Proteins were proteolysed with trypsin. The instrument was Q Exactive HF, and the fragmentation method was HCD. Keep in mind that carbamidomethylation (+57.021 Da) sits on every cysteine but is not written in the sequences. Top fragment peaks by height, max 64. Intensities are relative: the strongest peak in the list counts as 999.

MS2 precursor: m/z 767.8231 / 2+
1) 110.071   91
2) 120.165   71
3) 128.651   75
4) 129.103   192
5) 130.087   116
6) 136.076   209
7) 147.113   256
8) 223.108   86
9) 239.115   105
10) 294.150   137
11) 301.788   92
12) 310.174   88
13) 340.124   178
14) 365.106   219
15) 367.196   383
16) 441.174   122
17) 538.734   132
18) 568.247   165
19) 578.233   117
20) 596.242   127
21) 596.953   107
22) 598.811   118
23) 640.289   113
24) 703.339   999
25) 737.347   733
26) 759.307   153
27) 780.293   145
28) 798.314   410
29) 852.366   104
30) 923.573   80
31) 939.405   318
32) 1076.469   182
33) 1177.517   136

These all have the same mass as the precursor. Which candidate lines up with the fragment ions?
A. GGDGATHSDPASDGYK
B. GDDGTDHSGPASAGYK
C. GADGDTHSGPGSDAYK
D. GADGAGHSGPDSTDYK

A

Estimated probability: 99%
Interpreted peaks: 147.113 y1, 310.174 y2, 367.196 y3, 640.289 y6, 737.347 y7, 852.366 y8, 939.405 y9, 1076.469 y10, 538.734 y10^2, 1177.517 y11, 596.242 b7, 798.314 b9, 129.103 y1-H2O, 130.087 y1-NH3, 340.124 b5-H2O, 441.174 b6-H2O, 578.233 b7-H2O, 780.293 b9-H2O, 568.247 a7, 759.307 p-NH3^2, 239.115 int TH, 110.071 H immonium, 136.076 Y immonium